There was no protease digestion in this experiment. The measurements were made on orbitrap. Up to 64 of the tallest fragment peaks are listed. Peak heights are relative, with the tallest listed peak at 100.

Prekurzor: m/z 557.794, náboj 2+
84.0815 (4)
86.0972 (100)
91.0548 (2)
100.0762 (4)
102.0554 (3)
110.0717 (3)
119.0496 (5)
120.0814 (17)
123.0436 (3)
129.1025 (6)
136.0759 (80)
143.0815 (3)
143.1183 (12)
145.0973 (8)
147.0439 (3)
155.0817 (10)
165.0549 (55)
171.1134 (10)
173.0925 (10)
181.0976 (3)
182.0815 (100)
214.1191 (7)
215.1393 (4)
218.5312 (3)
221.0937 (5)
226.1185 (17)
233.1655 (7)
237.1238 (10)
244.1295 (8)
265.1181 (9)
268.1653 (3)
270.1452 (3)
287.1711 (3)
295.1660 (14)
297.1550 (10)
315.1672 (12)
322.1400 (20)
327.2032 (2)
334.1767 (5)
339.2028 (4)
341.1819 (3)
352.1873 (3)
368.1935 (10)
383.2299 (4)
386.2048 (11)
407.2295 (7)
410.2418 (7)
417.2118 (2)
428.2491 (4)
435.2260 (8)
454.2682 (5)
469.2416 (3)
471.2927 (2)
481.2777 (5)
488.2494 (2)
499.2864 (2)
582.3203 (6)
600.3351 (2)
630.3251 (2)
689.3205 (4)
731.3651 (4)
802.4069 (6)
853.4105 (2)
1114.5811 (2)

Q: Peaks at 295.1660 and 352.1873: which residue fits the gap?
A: For a gap of 57.0213, the match is glycine (G), with residue mass 57.0215.

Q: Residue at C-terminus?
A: Tyrosine, symbol Y.

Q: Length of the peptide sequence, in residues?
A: Peptide length = 11 residues.

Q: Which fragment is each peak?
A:
  182.08 y1 +Y
  295.17 y2 +L
  352.19 y3 +G
  173.09 b2 +AT
  244.13 b3 +A
  315.17 b4 +A
  386.20 b5 +A
  499.29 b6 +L
  600.34 b7 +T
  334.18 y3-18
  155.08 b2-18
  226.12 b3-18
  297.16 b4-18
  368.19 b5-18
  481.28 b6-18
  582.32 b7-18
  802.41 b9-18
  145.10 a2
  287.17 a4
  471.29 a6
  1114.58 parent
  143.08 int. AA
  143.12 int. GL-28
  171.11 int. GL
  214.12 int. AAA
  215.14 int. LT
  221.09 int. YG
  237.12 int. TY-28
  265.12 int. TY
  322.14 int. TYG
  327.20 int. AAAL
  435.23 int. LTYG
  86.10 immonium L/I
  136.08 immonium Y

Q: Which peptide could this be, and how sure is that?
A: {"ATAAALTYGLY": "secure, 99%"}

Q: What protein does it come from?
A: HIG1 domain family member 2A, mitochondrial (HIGD2A, Q9BW72), residues 55 to 65.

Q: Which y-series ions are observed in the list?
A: y1, y2 and y3.

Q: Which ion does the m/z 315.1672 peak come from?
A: The annotation at m/z 315.1672 is b4, which stands for the first 4 residues (ATAA), charge 1+.

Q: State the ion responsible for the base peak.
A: The peak at m/z 182.0815 is assigned to y1, which represents the last residue (Y), charge 1+.